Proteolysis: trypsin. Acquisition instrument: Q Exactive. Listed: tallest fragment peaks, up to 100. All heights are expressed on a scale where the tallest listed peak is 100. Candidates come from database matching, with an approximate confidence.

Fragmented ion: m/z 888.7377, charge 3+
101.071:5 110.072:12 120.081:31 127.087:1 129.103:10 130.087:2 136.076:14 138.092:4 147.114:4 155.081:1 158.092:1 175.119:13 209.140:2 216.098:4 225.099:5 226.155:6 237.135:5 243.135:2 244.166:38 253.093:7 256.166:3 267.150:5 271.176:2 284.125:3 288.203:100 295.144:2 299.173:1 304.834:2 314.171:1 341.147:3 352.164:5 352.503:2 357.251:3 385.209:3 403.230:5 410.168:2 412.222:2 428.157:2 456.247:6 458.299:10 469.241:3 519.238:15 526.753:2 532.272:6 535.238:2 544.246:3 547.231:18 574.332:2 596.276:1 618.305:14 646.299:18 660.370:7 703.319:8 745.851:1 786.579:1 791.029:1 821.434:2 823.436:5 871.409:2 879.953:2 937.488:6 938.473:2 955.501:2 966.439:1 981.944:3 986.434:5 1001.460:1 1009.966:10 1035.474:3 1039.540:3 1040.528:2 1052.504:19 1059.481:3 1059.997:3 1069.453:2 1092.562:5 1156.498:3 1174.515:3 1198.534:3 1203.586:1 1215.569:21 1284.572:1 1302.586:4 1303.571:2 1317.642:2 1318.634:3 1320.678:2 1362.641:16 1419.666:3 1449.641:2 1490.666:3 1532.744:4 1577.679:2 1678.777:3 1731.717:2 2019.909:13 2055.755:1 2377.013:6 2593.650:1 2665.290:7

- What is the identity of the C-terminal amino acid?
  It is arginine (R).

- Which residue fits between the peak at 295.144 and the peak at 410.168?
  A gap of 115.024 fits aspartate (D), residue mass 115.027.

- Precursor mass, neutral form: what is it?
  (m/z − 1.00728) × 3 = 2663.191 Da.

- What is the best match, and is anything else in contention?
  FFDHVGPADTSQFYDNYKEDIR - 0.99

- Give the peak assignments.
  175.119: y1 +R; 288.203: y2 +I; 403.230: y3 +D; 532.272: y4 +E; 660.370: y5 +K; 823.436: y6 +Y; 412.222: y6++; 937.488: y7 +N; 469.241: y7++; 1052.504: y8 +D; 526.753: y8++; 1215.569: y9 +Y; 1362.641: y10 +F; 745.851: y11++ +Q; 1678.777: y13 +TS; 1009.966: y17++; 1059.481: y18++ +V; 295.144: b2 +FF; 410.168: b3 +D; 547.231: b4 +H; 646.299: b5 +V; 703.319: b6 +G; 352.164: b6++; 871.409: b8 +PA; 986.434: b9 +D; 544.246: b10++ +T; 1174.515: b11 +S; 1302.586: b12 +Q; 1449.641: b13 +F; 2377.013: b20; 158.092: y1-NH3; 271.176: y2-NH3; 1035.474: y8-NH3; 1198.534: y9-NH3; 1001.460: y17-NH3++; 535.238: b10-H2O++; 1156.498: b11-H2O; 1284.572: b12-H2O; 267.150: a2; 519.238: a4; 618.305: a5; 127.087: internal GP-CO; 155.081: internal GP; 209.140: internal HV-CO; 216.098: internal SQ; 225.099: internal DH-CO; 237.135: internal HV; 253.093: internal DH; 284.125: internal PAD; 341.147: internal GPAD; 101.071: immonium Q; 110.072: immonium H; 120.081: immonium F; 136.076: immonium Y

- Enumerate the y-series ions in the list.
  y1, y2, y3, y4, y5, y6, y7, y8, y9, y10, y11, y13, y17 and y18.

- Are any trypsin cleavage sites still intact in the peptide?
  1 (after K18).

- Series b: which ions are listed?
  b2, b3, b4, b5, b6, b8, b9, b10, b11, b12, b13 and b20.